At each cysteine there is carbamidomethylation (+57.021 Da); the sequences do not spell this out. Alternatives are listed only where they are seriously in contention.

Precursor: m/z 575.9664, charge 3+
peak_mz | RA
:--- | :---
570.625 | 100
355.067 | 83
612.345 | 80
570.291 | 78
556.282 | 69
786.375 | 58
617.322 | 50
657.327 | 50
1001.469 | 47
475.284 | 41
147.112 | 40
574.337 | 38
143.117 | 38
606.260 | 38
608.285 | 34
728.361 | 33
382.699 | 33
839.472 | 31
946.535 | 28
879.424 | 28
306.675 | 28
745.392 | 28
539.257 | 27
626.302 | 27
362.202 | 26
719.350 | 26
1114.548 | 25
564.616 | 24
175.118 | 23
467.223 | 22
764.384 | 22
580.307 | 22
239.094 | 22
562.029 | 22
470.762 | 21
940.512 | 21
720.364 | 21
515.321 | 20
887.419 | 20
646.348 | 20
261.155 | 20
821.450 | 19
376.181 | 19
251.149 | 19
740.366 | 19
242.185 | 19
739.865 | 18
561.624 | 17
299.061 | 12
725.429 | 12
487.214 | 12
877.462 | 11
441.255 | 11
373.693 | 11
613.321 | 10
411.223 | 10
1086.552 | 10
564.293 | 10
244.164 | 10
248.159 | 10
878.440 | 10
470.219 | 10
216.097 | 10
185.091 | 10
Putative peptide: (+43.01)-RQLDTETNLHLNTK (very strong, 99%)
PTMs: carbamylation on the N-terminus
Formula: C71H120N24O26
Calculated monoisotopic mass: 1724.8806 Da
Error: -1.8 ppm
Explained intensity: 51%
Protein: Nucleoprotein TPR (TPR, P12270)
Protein's organism: Homo sapiens
Neutral mass: 1724.877 Da
Residues the ladder does not order: R1-L3
Fragment assignments:
147.112  y_1
216.097  int TN
248.159  y_2
251.149  int LH
306.675  y_5++
362.202  y_3
441.255  b_3
470.762  y_8++
475.284  y_4
539.257  b_4-NH3
556.282  b_4
570.291  prec-NH3+++
570.625  prec-NH3+++ 13C
612.345  y_5
626.302  b_10++
657.327  b_5
725.429  y_6
739.865  b_12++
740.366  b_12++ 13C
786.375  b_6
821.450  y_7-H2O
839.472  y_7
887.419  b_7
940.512  y_8
1001.469  b_8
1086.552  a_9
1114.548  b_9

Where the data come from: The specimen is from Homo sapiens. Conditions of this sample: strain: NB4; material: cells; medium: RPMI-1640; method: label-free nanoLC-MS/MS, Q Exactive, Top10 HCD. Protein cleavage by trypsin. The spectra were recorded with HCD fragmentation.